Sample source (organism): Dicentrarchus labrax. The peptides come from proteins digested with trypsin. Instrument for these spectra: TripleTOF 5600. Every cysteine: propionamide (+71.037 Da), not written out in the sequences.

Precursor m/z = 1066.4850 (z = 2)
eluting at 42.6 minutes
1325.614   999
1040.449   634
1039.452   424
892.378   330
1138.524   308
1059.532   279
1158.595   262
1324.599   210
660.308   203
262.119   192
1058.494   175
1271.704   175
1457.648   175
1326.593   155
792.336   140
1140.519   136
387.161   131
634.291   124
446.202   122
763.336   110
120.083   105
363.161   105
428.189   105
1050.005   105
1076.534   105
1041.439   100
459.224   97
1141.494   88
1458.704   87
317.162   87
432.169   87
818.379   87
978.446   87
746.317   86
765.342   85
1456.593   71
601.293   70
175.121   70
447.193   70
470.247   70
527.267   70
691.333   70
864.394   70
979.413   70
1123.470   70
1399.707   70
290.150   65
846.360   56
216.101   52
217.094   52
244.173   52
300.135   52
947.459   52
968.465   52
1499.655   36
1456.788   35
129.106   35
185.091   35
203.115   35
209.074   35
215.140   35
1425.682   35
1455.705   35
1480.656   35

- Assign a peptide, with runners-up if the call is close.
  FNTTVNMWVFEEMVNDR (near certain, 99%)

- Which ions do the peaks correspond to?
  {"y1": 175.121, "y2": 290.150, "y5": 634.291, "y6": 763.336, "y7": 892.378, "y8": 1039.452, "y9": 1138.524, "y10": 1324.599, "b2": 262.119, "b3": 363.161, "y3-NH3": 387.161, "y6-NH3": 746.317, "b4-H2O": 446.202, "b4-NH3": 447.193, "b6-NH3": 660.308, "b12-H2O": 1480.656, "internal NMW": 432.169, "immonium F": 120.083}

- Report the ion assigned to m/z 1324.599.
  m/z 1324.599, ion y10, the last 10 residues (WVFEEMVNDR), charge 1+.

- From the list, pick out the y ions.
  y1, y2, y5, y6, y7, y8, y9 and y10.